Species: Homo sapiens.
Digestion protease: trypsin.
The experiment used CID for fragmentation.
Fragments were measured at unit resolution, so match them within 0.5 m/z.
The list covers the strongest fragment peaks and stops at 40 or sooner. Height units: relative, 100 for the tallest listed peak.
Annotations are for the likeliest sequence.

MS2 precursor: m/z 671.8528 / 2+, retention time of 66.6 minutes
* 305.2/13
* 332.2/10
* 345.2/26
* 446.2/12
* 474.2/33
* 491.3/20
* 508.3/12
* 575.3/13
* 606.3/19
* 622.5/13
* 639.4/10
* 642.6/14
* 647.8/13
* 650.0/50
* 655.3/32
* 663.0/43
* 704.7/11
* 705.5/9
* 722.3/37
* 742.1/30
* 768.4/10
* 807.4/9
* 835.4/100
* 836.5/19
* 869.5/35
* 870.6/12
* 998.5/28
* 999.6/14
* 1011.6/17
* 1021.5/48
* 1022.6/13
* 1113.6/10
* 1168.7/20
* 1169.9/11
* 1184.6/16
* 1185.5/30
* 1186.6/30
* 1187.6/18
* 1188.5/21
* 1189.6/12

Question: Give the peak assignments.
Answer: 835.4 = b5; 1021.5 = b6; 663.0 = p-H2O(2+); 722.3 = b4; 869.5 = y6; 474.2 = b2; 998.5 = y7; 345.2 = b1; 1168.7 = b7; 491.3 = y3-NH3; 836.5 = b5+i; 999.6 = y7+i; 305.2 = y2-NH3; 575.3 = b3; 1022.6 = b6+i; 446.2 = a2; 870.6 = y6+i; 508.3 = y3; 1169.9 = b7+i; 768.4 = y5; 807.4 = a5

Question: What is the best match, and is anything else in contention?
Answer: [TMT6plex]-DETFLWFR (99%)

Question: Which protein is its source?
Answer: Unconventional myosin-X (MYO10, Q9HD67), residues 1201 to 1208.